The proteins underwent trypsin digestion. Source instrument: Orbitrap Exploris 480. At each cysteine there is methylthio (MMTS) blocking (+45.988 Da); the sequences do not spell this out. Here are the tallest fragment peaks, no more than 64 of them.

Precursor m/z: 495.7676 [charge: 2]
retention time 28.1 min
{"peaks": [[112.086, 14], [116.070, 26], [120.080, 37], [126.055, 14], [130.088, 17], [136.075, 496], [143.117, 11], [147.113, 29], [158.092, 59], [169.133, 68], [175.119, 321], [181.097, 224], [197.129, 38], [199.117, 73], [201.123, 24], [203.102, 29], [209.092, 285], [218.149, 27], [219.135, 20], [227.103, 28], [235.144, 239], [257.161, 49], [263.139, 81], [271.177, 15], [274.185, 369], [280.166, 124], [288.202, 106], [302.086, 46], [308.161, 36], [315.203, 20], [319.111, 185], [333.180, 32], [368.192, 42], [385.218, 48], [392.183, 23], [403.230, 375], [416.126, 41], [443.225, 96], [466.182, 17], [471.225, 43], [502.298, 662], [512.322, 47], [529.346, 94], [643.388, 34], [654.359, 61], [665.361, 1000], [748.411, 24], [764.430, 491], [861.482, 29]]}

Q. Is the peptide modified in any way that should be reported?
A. Modifications to report: none.

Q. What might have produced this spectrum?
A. EPVYVEVR (confidence 99%)

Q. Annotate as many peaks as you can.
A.
112.086 → immonium R-NH3
136.075 → immonium Y
158.092 → y1-NH3
169.133 → internal PV-CO
175.119 → y1
197.129 → internal PV
209.092 → b2-H2O
227.103 → b2
235.144 → internal VY-CO
257.161 → y2-NH3
263.139 → internal VY
274.185 → y2
308.161 → b3-H2O
385.218 → y3-H2O
392.183 → internal YVE
403.230 → y3
471.225 → b4-H2O
502.298 → y4
665.361 → y5
764.430 → y6
861.482 → y7